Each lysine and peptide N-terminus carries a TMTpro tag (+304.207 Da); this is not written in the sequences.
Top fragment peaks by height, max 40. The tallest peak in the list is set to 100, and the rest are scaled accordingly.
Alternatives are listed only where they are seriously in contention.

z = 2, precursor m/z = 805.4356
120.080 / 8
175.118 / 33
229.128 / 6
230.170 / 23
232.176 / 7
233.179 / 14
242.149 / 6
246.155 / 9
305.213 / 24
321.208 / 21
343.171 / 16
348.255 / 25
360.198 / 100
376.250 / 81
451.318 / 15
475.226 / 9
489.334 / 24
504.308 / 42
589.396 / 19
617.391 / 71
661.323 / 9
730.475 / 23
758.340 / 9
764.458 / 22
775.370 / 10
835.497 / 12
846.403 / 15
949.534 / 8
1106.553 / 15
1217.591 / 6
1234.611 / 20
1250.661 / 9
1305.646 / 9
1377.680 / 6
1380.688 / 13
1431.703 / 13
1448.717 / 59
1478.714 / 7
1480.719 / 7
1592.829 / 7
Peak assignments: 175.118: y1 +R; 246.155: y2 +A; 360.198: y3 +N; 475.226: y4 +D; 661.323: y6 +SV; 775.370: y7 +N; 846.403: y8 +A; 1106.553: y10 +IF; 1234.611: y11 +Q; 376.250: b1 +A; 504.308: b2 +Q; 617.391: b3 +I; 764.458: b4 +F; 835.497: b5 +A; 949.534: b6 +N; 1250.661: b9 +SVD; 229.128: y2-NH3; 343.171: y3-NH3; 758.340: y7-NH3; 1217.591: y11-NH3; 348.255: a1; 589.396: a3; 242.149: int QI; 120.080: imm(F); 305.213: tag ion
Putative peptide: AQIFANSVDNAR (0.99)
Mods: only the fixed ones; Molecular formula: C63[13C]7H113N19[15N]2O22; Monoisotopic mass: 1608.8545 Da; Precursor mass error: +1.4 ppm; Share of listed intensity explained: 70%; Observed mass: 1608.857 Da

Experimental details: Species sampled: Mus musculus. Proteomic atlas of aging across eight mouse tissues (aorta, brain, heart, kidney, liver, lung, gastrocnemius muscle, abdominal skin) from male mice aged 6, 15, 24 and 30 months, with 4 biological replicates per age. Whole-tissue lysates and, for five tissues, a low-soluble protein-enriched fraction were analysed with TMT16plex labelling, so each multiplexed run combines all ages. Conditions of this sample: strain: C57BL/6J; genotype: wild type; mixed in run: ages 6, 15, 24 and 30 months. Digestion protease: trypsin. Data were collected on Orbitrap Fusion Lumos.